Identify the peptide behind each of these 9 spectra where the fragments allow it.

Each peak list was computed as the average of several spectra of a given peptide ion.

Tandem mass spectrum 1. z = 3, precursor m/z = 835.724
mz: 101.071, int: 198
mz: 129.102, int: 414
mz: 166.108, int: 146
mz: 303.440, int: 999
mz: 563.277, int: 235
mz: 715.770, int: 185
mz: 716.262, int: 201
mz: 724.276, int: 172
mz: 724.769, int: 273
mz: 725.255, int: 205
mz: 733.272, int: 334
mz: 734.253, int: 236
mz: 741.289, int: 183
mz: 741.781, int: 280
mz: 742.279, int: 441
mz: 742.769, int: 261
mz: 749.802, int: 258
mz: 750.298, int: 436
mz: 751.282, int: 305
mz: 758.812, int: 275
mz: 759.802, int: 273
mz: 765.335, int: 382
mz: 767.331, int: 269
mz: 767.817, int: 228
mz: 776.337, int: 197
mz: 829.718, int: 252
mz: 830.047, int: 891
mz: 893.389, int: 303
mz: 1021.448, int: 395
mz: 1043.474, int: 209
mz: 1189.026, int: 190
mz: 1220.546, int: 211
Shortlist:
  KAEQQSQQDKNAQQQSDTEASR 90%
Fragment annotation: Imm-Q 101.071; y5 563.277; y7 765.335; prec-H2O+++ 829.718; prec-NH3+++ 830.047; y8 893.389; y9 1021.448; b9 1043.474; y21++ 1189.026; y11 1220.546

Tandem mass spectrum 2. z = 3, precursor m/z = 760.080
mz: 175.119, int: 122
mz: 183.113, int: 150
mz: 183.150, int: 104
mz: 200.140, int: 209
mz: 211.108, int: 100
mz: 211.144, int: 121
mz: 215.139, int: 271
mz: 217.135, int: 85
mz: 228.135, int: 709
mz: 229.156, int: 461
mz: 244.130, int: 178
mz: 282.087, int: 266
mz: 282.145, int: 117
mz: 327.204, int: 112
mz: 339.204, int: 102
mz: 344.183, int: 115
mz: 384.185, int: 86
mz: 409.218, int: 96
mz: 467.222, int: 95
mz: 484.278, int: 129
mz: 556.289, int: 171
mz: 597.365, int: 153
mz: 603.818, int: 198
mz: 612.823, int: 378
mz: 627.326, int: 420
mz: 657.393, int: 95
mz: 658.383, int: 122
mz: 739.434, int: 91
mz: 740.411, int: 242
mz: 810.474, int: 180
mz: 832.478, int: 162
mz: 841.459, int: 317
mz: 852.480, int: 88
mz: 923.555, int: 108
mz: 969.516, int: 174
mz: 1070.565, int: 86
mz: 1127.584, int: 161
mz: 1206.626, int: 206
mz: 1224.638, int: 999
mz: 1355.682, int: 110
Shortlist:
  INVPTTIALMPGTQTIAFYAR 99%
Fragment annotation: y1 175.119; a2 200.140; b2-NH3 211.108; TI internal 215.139; b2 228.135; b3 327.204; PGTQ internal 384.185; y3 409.218; PTTIA internal 484.278; y4 556.289; PTTIAL internal 597.365; y11-H2O++ 603.818; y11++ 612.823; y5 627.326; b7 739.434; y6 740.411; b8 810.474; y7 841.459; b9 923.555; y8 969.516; y9 1070.565; y10 1127.584; y11-H2O 1206.626; y11 1224.638; y12 1355.682

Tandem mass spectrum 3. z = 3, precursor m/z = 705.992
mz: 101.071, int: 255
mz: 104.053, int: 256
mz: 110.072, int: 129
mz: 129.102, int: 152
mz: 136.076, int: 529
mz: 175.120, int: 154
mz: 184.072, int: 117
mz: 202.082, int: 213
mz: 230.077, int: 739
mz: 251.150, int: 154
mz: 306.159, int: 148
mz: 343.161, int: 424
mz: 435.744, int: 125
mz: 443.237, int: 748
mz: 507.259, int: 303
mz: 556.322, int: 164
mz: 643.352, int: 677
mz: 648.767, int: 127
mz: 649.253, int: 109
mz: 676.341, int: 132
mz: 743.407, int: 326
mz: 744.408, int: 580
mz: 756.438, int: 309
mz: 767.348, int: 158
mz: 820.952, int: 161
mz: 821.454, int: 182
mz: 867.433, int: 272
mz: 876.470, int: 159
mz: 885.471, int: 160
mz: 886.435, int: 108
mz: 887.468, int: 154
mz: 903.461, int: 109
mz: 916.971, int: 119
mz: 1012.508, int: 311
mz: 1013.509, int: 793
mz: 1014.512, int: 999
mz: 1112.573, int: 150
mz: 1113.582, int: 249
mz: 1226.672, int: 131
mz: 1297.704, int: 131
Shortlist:
  IHGLADC[+57.0215]MQ[+0.9840]GEM[+15.9949]ISLPGNR 90%
Fragment annotation: Imm-M 104.053; Imm-H 110.072; y1 175.120; b2 251.150; y4 443.237; y5 556.322; y6 643.352; y7 756.438; b7 767.348; y8-H2O 885.471; y8-NH3 886.435; y8 903.461; y9-H2O 1014.512

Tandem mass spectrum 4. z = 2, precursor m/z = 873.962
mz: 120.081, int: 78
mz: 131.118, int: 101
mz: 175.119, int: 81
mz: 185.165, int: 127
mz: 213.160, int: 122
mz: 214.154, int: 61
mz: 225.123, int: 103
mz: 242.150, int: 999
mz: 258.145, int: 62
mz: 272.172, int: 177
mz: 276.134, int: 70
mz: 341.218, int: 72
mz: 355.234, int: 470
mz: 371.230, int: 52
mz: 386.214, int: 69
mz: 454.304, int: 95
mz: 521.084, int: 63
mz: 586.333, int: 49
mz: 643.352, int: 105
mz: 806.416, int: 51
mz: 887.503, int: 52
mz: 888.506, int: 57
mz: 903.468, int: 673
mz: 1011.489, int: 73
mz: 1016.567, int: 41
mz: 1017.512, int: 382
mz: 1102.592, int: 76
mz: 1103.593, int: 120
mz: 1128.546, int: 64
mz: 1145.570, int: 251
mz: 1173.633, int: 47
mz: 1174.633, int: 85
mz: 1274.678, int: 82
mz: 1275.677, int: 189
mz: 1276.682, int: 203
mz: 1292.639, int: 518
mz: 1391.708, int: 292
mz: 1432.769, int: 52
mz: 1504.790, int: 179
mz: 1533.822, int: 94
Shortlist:
  IQ[+0.9840]IVFQNPYGSLNPR 70%
  IQIVFQN[+0.9840]PYGSLNPR 25%
  IQIVFQ[+0.9840]NPYGSLNPR 5%
Positional isomers that this scan does not fully resolve.
Fragment annotation for the first candidate: Imm-F 120.081; y1 175.119; IV-CO internal 185.165; IV internal 213.160; b2-H2O 225.123; GSL internal 258.145; y2 272.172; FQ internal 276.134; y3 386.214; y5 586.333; y6 643.352; y7 806.416; y8 903.468; y9 1017.512; y10-NH3 1128.546; y10 1145.570; y11 1292.639; y12 1391.708; y13 1504.790

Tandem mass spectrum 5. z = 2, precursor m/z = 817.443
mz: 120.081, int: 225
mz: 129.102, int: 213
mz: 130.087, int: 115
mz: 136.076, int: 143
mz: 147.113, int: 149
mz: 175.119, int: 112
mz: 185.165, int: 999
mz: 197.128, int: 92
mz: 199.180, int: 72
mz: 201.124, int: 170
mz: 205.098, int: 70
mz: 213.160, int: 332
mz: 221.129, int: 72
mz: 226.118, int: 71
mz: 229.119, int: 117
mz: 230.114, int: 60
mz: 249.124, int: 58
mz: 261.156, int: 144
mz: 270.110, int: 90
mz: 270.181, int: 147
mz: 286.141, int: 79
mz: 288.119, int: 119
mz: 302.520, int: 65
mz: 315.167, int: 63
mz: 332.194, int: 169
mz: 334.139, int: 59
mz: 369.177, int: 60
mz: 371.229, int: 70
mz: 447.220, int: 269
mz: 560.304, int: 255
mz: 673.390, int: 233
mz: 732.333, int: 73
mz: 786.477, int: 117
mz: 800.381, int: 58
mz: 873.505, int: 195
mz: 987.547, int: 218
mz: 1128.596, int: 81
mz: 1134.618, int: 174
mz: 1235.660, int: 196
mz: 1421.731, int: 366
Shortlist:
  IVGETFNSLLLDANK 99%
Fragment annotation: Imm-F 120.081; y1-H2O 129.102; y1-NH3 130.087; y1 147.113; a2 185.165; SL internal 201.124; b2 213.160; TF-CO internal 221.129; LD internal 229.119; TF internal 249.124; y2 261.156; GET-H2O internal 270.110; b3 270.181; VGE internal 286.141; GET internal 288.119; y3-NH3 315.167; y3 332.194; y4 447.220; y5 560.304; y6 673.390; y7 786.477; y8 873.505; y9 987.547; y10 1134.618; y11 1235.660; y13 1421.731

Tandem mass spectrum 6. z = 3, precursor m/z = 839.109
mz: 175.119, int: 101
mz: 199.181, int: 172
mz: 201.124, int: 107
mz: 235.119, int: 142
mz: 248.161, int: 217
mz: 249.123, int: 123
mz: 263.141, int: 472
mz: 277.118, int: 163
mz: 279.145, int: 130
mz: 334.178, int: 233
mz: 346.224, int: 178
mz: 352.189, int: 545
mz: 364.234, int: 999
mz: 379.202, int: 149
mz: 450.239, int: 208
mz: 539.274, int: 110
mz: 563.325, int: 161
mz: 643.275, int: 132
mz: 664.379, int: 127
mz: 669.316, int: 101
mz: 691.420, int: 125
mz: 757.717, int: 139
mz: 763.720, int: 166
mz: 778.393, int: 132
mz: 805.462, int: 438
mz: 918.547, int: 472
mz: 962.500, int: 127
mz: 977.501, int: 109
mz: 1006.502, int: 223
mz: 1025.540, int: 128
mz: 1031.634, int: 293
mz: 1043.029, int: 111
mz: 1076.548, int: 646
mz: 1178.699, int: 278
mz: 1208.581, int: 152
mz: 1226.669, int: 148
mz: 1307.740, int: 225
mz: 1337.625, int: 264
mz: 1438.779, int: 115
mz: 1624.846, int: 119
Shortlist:
  IIHPMGEIDAMEFLINKLAMTK 99%
Fragment annotation: a2 199.181; HP internal 235.119; y2 248.161; EF-CO internal 249.123; EF internal 277.118; b3 364.234; y3 379.202; y4 450.239; b10++ 539.274; y5 563.325; PMGEID internal 643.275; b12++ 669.316; y6 691.420; y20+++ 763.720; b7 778.393; y7 805.462; y8 918.547; y17++ 962.500; b9 1006.502; y9 1031.634; y19++ 1076.548; y10 1178.699; b11 1208.581; y11 1307.740; b12 1337.625; y12 1438.779; y14 1624.846

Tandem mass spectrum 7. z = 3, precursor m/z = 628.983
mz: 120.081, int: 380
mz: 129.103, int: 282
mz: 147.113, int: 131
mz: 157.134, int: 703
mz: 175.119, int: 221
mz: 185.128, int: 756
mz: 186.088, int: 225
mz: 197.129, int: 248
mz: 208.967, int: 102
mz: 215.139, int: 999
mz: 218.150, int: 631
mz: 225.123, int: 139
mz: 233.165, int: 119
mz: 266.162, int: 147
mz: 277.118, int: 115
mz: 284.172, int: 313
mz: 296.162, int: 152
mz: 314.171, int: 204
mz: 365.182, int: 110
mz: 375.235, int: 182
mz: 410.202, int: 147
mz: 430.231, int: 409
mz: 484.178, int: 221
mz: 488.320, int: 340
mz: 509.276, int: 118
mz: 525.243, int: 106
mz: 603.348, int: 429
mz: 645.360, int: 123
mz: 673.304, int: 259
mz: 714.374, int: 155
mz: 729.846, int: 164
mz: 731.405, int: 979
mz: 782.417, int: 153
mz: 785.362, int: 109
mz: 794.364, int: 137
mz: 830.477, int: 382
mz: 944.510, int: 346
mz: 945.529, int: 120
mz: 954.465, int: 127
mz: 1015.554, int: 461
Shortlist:
  IAIELFEDGDHSKPDAK 99%
Fragment annotation: Imm-F 120.081; y1-H2O 129.103; y1 147.113; a2 157.134; b2 185.128; y2 218.150; AIE-H2O internal 296.162; AIE internal 314.171; y4 430.231; y6 645.360; y12++ 673.304; y13++ 729.846; y7 782.417; y14-H2O++ 785.362; y14++ 794.364; y9 954.465

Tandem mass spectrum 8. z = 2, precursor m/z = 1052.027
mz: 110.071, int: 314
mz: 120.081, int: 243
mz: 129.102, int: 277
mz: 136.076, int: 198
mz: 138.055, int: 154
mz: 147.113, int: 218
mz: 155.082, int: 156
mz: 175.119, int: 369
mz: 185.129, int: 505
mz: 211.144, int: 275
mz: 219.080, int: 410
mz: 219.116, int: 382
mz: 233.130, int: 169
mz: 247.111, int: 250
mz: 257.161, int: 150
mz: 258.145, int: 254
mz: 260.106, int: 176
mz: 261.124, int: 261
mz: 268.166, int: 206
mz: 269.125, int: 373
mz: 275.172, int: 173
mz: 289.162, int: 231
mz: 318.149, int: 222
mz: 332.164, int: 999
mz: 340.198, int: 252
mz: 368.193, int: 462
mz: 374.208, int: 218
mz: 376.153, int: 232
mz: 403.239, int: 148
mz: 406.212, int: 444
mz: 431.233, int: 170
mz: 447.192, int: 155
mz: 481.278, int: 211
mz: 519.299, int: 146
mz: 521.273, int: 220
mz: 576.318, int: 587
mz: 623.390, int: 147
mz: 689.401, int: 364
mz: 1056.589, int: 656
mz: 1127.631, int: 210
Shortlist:
  IAM[+15.9949]VESDDVAPGNVLGIMQK 99%
Fragment annotation: y1-H2O 129.102; y1 147.113; PG internal 155.082; b2 185.129; AM[+15.9949] internal 219.080; M[+15.9949]V-CO internal 219.116; M[+15.9949]V internal 247.111; y2-H2O 257.161; y2-NH3 258.145; MQ internal 260.106; b3-CH4SO 268.166; PGN internal 269.125; y2 275.172; AM[+15.9949]V internal 318.149; b3 332.164; PGNV internal 368.193; M[+15.9949]VE internal 376.153; a4 403.239; y3 406.212; b4 431.233; AM[+15.9949]VE internal 447.192; PGNVL internal 481.278; y4 519.299; y5 576.318; y6 689.401; y10 1056.589; y11 1127.631

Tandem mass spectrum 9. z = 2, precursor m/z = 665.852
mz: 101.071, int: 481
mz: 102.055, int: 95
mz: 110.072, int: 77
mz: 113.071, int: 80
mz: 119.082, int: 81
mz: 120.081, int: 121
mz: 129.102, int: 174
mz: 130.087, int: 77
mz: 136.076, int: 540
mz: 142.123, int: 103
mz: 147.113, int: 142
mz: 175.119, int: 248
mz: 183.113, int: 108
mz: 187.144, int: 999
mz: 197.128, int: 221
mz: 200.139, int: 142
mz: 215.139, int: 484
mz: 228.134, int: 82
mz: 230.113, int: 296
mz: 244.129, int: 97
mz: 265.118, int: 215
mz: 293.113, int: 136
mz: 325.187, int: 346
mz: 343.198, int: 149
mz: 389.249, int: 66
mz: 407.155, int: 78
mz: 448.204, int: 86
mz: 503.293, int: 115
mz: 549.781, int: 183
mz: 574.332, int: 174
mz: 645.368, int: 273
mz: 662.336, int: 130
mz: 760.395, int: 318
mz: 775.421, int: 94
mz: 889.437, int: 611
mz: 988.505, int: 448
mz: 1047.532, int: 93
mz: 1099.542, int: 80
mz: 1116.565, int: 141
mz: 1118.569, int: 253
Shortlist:
  ITQVEDAANTLR 99%
Fragment annotation: Imm-Q 101.071; Imm-E 102.055; y1 175.119; a2 187.144; b2-H2O 197.128; QV-CO internal 200.139; b2 215.139; QV internal 228.134; TQ internal 230.113; b3-H2O 325.187; b3 343.198; y3 389.249; y4 503.293; y10-H2O++ 549.781; y5 574.332; y6 645.368; y7 760.395; y8 889.437; y9 988.505; y10-NH3 1099.542; y10 1116.565

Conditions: The sample was prepared from Escherichia coli. Fragmentation technique: HCD.